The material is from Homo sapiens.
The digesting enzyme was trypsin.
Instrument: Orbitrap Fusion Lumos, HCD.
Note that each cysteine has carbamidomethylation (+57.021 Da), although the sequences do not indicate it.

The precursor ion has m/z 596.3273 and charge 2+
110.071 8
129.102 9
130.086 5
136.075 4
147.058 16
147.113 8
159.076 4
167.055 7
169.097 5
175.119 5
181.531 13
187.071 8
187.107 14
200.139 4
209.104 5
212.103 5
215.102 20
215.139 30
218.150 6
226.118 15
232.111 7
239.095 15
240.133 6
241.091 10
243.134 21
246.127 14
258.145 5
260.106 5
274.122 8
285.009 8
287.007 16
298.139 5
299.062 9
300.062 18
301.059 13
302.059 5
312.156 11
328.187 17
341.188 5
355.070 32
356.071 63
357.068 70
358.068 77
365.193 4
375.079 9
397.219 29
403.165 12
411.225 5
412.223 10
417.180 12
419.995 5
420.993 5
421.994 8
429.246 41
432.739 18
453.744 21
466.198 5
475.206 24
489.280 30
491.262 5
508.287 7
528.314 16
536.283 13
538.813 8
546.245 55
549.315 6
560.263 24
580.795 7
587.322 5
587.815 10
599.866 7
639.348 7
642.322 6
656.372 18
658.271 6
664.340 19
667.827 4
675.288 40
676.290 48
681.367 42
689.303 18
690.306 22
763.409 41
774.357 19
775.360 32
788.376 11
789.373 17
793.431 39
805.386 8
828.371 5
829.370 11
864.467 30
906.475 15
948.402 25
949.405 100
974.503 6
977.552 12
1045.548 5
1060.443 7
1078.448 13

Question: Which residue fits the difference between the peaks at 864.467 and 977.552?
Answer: That is a gap of 113.085, so it matches leucine or isoleucine (L/I) (residue mass 113.084).

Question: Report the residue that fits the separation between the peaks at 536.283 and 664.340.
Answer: Observed difference: 128.057. Matching residue: glutamine (Q). Residue mass: 128.059.

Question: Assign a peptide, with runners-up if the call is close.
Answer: DVLAHQVPNAK
Certainty: near certain

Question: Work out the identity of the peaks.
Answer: imm. H = 110.071, y1-H2O+ = 129.102, y1-NH3+ = 130.086, y1+ = 147.113, a2+ = 187.107, y2-H2O+ = 200.139, b2+ = 215.102, y2+ = 218.150, b3+ = 328.187, int. HQV = 365.193, y7++ = 397.219, y4-NH3+ = 412.223, y4+ = 429.246, y8++ = 432.739, y9++ = 489.280, a5+ = 508.287, y5+ = 528.314, b5+ = 536.283, y10++ = 538.813, precursor-H2O++ = 587.322, precursor-NH3++ = 587.815, y6-NH3+ = 639.348, y6+ = 656.372, b6+ = 664.340, b7+ = 763.409, y7+ = 793.431, y8+ = 864.467, b9+ = 974.503, y9+ = 977.552, b10+ = 1045.548

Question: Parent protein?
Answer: Ribosome biogenesis protein NOP53 (NOP53, Q9NZM5), residues 133 to 143.

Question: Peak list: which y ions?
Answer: y1, y2, y4, y5, y6, y7, y8, y9 and y10.

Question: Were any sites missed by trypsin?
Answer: No, none.